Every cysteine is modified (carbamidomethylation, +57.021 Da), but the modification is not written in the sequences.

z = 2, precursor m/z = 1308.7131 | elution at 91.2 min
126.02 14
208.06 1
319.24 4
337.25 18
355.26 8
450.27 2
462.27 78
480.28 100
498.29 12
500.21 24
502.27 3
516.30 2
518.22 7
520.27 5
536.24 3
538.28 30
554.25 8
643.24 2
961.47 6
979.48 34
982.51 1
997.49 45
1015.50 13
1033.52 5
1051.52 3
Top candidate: unknown

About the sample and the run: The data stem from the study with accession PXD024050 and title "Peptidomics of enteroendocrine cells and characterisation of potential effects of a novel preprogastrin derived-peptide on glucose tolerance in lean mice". Sample source (organism): Mus musculus. Take into account that no protease digestion was applied to these peptides. Data acquired on Q Exactive.